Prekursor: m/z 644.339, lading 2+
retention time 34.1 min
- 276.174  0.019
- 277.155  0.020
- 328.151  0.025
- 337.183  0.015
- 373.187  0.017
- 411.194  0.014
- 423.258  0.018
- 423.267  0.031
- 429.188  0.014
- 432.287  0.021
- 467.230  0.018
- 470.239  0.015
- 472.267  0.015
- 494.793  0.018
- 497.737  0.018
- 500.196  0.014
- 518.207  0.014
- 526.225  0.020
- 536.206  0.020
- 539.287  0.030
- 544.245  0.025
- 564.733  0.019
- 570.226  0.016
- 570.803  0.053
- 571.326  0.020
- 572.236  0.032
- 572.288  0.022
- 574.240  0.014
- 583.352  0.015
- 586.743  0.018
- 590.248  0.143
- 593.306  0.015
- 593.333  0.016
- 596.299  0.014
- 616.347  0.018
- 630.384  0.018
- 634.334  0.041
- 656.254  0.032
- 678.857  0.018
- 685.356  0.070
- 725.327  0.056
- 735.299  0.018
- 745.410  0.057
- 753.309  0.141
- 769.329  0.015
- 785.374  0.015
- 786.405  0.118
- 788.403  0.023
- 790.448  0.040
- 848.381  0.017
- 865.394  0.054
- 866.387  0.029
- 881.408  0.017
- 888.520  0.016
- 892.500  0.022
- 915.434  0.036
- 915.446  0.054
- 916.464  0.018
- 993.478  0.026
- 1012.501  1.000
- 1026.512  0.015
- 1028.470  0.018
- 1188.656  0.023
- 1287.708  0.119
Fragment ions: b2+ 276.174; int. YI 277.155; int. PET 328.151; y3+ 423.258; y9++ 570.803; int. PETFN(deam) 590.248; y5+ 685.356; int. PETFN(deam)Y 753.309; y6+ 786.405; b7-NH3+ 848.381; b7+ 865.394; y7+ 915.446; y8+ 1012.501; b8+ 1028.470
Peptide call: FKPETFN(deam)YIK
Confidence in the match: 98%
PTMs: deamidation on N7
Formula: C63H90N12O17
Monoisotopic mass: 1286.6547 Da
Share of listed intensity explained: 59%
Bond coverage: 7 of 9
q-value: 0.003
Neutral mass: 1286.663 Da

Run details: Sample origin: Chryseobacterium nematophagum. Sample conditions: material: culture supernatant (secreted proteins); genotype: wild type; time: overnight culture; extract: TCA precipitation. The proteins were cleaved with trypsin. Instrument of acquisition: timsTOF HT.